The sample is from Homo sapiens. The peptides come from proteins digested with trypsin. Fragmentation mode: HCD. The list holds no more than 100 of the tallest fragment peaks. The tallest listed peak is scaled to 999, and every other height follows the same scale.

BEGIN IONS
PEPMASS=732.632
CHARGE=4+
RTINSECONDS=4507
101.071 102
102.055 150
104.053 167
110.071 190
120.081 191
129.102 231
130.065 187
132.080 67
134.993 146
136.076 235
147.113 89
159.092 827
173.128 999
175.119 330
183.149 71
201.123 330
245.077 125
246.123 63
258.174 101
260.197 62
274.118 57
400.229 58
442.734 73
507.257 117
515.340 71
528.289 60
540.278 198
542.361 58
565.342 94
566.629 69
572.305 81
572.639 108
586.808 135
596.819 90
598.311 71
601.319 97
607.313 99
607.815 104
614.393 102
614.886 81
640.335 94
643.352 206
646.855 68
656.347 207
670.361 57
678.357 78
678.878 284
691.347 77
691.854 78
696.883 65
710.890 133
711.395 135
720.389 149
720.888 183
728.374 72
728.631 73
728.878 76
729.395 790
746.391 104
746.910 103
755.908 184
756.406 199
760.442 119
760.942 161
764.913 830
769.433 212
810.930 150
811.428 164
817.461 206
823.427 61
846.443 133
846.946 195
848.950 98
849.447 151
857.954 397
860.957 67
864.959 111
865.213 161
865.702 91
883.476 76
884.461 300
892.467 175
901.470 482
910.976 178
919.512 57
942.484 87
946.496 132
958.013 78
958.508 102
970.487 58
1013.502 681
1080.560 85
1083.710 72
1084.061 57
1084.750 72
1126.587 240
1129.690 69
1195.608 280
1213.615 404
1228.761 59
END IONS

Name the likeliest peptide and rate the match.
(carb)-SLRQQLDELSWATALAEGERDALRR
Conf.: 99%

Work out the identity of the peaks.
Q immonium = 101.071; E immonium = 102.055; W immonium = 159.092; int(LS-28) = 173.128; y1 = 175.119; int(LS) = 201.123; int(DE) = 245.077; int(SW-28) = 246.123; y4^2+ = 258.174; int(SW) = 274.118; b3 = 400.229; b7^2+ = 442.734; b8^2+ = 507.257; y4 = 515.340; b4 = 528.289; y15^3+ = 572.305; y15^3+ M+1 = 572.639; y10^2+ = 586.808; b10-18^2+ = 598.311; y16^3+ = 601.319; b10^2+ = 607.313; b10^2+ M+1 = 607.815; y11^2+ = 643.352; b5 = 656.347; y12-17^2+ = 670.361; y12^2+ = 678.878; b11-18^2+ = 691.347; b11-18^2+ M+1 = 691.854; y13-18^2+ = 720.389; y13-17^2+ = 720.888; parent-17^4+ = 728.374; parent-17^4+ M+1 = 728.631; parent-17^4+ M+2 = 728.878; y13^2+ = 729.395; y14-18^2+ = 755.908; y14-17^2+ = 756.406; y14^2+ = 764.913; b6 = 769.433; y15-18^2+ = 848.950; y15-17^2+ = 849.447; y15^2+ = 857.954; b7 = 884.461; y16-18^2+ = 892.467; y16^2+ = 901.470; y17^2+ = 958.013; y17^2+ M+1 = 958.508; b8 = 1013.502; b9 = 1126.587; b10-18 = 1195.608; b10 = 1213.615

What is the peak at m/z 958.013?
The peak at m/z 958.013 is y17^2+: the last 17 residues (LSWATALAEGERDALRR), charge 2+.

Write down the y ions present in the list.
y1, y4, y10, y11, y12, y13, y14, y15, y16 and y17.